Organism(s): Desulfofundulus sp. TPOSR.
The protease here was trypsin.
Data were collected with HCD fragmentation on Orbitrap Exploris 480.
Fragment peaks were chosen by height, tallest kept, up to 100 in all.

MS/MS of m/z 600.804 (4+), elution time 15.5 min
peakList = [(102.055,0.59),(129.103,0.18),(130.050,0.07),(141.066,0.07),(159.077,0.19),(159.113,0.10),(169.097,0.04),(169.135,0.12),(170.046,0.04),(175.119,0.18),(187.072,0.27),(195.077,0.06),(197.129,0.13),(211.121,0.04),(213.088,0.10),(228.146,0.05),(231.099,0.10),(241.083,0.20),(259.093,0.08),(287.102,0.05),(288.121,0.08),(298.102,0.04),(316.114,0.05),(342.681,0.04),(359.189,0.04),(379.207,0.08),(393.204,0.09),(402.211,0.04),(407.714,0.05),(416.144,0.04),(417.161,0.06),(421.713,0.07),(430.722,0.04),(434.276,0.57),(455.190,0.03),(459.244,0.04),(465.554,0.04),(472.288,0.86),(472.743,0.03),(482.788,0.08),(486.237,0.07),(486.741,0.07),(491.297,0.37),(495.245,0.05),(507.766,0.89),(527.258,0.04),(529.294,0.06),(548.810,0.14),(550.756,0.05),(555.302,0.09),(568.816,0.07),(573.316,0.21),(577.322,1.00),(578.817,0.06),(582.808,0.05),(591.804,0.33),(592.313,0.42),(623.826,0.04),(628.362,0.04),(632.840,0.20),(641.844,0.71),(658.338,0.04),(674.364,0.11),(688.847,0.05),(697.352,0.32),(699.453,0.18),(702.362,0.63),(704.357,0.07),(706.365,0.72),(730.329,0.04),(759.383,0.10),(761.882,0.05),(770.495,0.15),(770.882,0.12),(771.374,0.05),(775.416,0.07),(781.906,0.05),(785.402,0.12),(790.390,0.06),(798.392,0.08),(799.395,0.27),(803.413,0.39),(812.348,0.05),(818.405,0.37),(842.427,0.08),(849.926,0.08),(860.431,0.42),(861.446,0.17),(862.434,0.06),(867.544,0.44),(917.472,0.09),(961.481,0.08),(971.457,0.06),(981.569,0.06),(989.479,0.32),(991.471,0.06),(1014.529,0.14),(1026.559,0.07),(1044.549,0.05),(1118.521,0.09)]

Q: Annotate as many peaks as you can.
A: 175.119 [y1], 472.288 [y4], 699.453 [y6], 770.495 [y7], 867.544 [y8], 434.276 [y8 2+], 981.569 [y9], 491.297 [y9 2+], 548.810 [y10 2+], 577.322 [y11 2+], 641.844 [y12 2+], 706.365 [y13 2+], 770.882 [y14 2+], 799.395 [y15 2+], 849.926 [y16 2+], 228.146 [b2], 359.189 [b3], 573.316 [b5], 702.362 [b6], 803.413 [b7], 402.211 [b7 2+], 860.431 [b8], 430.722 [b8 2+], 989.479 [b9], 495.245 [b9 2+], 1118.521 [b10], 482.788 [y9-NH3 2+], 568.816 [y11-NH3 2+], 632.840 [y12-H2O 2+], 697.352 [y13-H2O 2+], 761.882 [y14-H2O 2+], 790.390 [y15-H2O 2+], 211.121 [b2-NH3], 555.302 [b5-H2O], 342.681 [b6-H2O 2+], 785.402 [b7-H2O], 393.204 [b7-H2O 2+], 842.427 [b8-H2O], 421.713 [b8-H2O 2+], 971.457 [b9-H2O], 486.237 [b9-H2O 2+], 550.756 [b10-H2O 2+], 674.364 [a6], 775.416 [a7], 961.481 [a9], 141.066 [internal-TG-H2O], 159.077 [internal-TG], 169.097 [internal-PA], 169.135 [internal-PV-CO], 187.072 [internal-GE], 197.129 [internal-PV], 213.088 [internal-TE-H2O], 231.099 [internal-TE], 241.083 [internal-EE-H2O], 259.093 [internal-EE], 287.102 [internal-GDN], 288.121 [internal-ETG], 298.102 [internal-GEE-H2O], 316.114 [internal-GEE], 416.144 [internal-EGDN], 417.161 [internal-ETGE], 102.055 [imm E], 486.741 [b9-H2O 2+ isotope]

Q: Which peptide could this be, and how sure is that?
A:
* ARMLTETGEEEGDNPAVKPVTR (0.99)
Looks chimeric with: SVPVGGDSVVER, 2+, precursor 600.82. Ions: 704.357 [y6], 818.405 [y8], 917.472 [y9], 1014.529 [y10]